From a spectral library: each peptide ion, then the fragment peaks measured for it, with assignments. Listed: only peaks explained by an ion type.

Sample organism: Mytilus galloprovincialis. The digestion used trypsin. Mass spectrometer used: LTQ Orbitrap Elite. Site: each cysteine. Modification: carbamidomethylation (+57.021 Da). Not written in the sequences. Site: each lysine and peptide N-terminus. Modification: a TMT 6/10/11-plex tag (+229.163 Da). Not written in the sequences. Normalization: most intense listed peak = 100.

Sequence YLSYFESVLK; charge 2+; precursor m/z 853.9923
```text
102.054 ... 10 [E immonium]
120.080 ... 21 [F immonium]
136.075 ... 12 [Y immonium]
230.170 ... 100 [cleaved tag]
365.238 ... 15 [a1]
376.275 ... 37 [y1]
393.233 ... 58 [b1]
489.359 ... 25 [y2]
506.318 ... 26 [b2]
588.426 ... 13 [y3]
593.350 ... 36 [b3]
675.460 ... 12 [y4]
728.416 ... 9 [a4]
738.401 ... 10 [b4-H2O]
756.411 ... 10 [b4]
804.499 ... 12 [y5]
875.479 ... 13 [a5]
903.474 ... 16 [b5]
951.566 ... 17 [y6]
1004.525 ... 12 [a6]
1032.524 ... 27 [b6]
1101.529 ... 10 [b7-H2O]
1119.553 ... 40 [b7]
1201.655 ... 19 [y8]
```
Confidence: almost certain

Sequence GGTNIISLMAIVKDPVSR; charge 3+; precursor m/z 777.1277
```text
104.053 ... 5 [M immonium]
175.119 ... 15 [y1]
230.171 ... 43 [cleaved tag]
441.246 ... 5 [y4-NH3]
458.273 ... 100 [y4]
531.309 ... 4 [a4]
559.306 ... 47 [b4]
644.395 ... 13 [a5]
672.388 ... 42 [b5]
785.471 ... 17 [b6]
854.493 ... 7 [b7-H2O]
872.507 ... 23 [b7]
930.556 ... 6 [y6]
967.580 ... 4 [b8-H2O]
985.587 ... 10 [b8]
1029.627 ... 11 [y7]
1116.632 ... 7 [b9]
1142.722 ... 8 [y8]
1187.654 ... 9 [b10]
1213.744 ... 21 [y9]
1300.749 ... 5 [b11]
1344.800 ... 8 [y10]
1544.898 ... 28 [y12]
1657.974 ... 13 [y13]
```
Confidence: almost certain